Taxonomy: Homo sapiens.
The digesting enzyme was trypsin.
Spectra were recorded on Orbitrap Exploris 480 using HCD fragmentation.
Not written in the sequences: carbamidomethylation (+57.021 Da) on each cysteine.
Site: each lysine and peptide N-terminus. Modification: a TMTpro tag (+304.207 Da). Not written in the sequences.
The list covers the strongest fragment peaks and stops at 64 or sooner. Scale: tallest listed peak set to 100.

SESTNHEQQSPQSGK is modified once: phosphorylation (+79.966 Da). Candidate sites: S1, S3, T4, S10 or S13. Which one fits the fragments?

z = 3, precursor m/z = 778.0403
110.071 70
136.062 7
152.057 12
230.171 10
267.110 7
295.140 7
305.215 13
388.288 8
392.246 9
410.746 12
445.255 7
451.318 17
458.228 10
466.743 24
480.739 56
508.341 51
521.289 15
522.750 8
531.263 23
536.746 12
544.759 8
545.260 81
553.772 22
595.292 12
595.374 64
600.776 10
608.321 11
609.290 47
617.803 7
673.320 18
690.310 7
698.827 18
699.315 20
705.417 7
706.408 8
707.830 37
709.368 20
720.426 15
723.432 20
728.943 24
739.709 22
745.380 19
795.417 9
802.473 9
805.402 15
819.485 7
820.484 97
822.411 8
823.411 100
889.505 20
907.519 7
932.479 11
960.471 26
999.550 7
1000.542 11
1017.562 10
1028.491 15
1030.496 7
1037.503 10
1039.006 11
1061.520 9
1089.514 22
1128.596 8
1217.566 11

With the modification at S10, the peptide reads SESTNHEQQS[Phospho]PQSGK. Evidence: y3 at 595.374, y4 at 723.432 and y5 at 820.484. Fits S10. Does not fit S13. Looking at b6^2 at 480.739, b7^2 at 545.260 and b5 at 823.411, the match is with S10, not with T4. Looking at b6^2 at 480.739, b7^2 at 545.260 and b5 at 823.411, the match is with S10, not with S3.

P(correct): 0.99
Peak annotations: 451.318 is y1 | 508.341 is y2 | 595.374 is y3 | 723.432 is y4 | 820.484 is y5 | 410.746 is y5^2 | 392.246 is b1 | 521.289 is b2 | 608.321 is b3 | 709.368 is b4 | 823.411 is b5 | 960.471 is b6 | 480.739 is b6^2 | 1089.514 is b7 | 545.260 is b7^2 | 1217.566 is b8 | 609.290 is b8^2 | 673.320 is b9^2 | 705.417 is y4-H2O | 706.408 is y4-NH3 | 802.473 is y5-H2O | 889.505 is y6-H3PO4 | 445.255 is y6-H3PO4^2 | 1017.562 is y7-H3PO4 | 805.402 is b5-H2O | 536.746 is b7-NH3^2 | 600.776 is b8-NH3^2 | 707.830 is b10-H3PO4^2 | 795.417 is a5 | 932.479 is a6 | 1061.520 is a7 | 745.380 is p-H3PO4^3 | 267.110 is HE internal | 110.071 is imm(H) | 305.215 is cleaved tag